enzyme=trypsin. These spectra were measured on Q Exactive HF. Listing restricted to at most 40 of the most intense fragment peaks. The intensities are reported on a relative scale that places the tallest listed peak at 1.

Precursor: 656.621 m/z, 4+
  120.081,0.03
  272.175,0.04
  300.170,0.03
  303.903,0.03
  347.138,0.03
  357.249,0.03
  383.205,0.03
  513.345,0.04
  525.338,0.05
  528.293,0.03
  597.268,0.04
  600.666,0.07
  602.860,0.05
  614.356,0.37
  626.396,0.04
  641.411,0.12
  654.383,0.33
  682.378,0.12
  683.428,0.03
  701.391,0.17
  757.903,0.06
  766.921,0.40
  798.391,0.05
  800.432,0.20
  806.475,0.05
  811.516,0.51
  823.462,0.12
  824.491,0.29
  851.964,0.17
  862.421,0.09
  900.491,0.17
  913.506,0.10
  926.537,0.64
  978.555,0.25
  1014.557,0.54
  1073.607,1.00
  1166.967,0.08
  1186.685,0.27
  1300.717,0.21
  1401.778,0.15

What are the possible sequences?
1. KPLSVELGPGIMTNIFDGIQRPLK, firm

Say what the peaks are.
120.081 = imm F | 347.138 = internal MTN | 357.249 = y3 | 513.345 = y4 | 525.338 = b5 | 528.293 = y9-18^2+ | 600.666 = y16^3+ | 641.411 = y5 | 654.383 = b6 | 701.391 = y12^2+ | 757.903 = y13-18^2+ | 766.921 = y13^2+ | 806.475 = b8-18 | 811.516 = y7 | 823.462 = y14^2+ | 824.491 = b8 | 851.964 = y15^2+ | 900.491 = y16^2+ | 926.537 = y8 | 978.555 = b10 | 1073.607 = y9 | 1186.685 = y10 | 1300.717 = y11 | 1401.778 = y12

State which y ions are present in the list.
y3, y4, y5, y7, y8, y9, y10, y11, y12, y13, y14, y15 and y16.

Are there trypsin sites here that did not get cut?
None present.

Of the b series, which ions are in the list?
b5, b6, b8 and b10.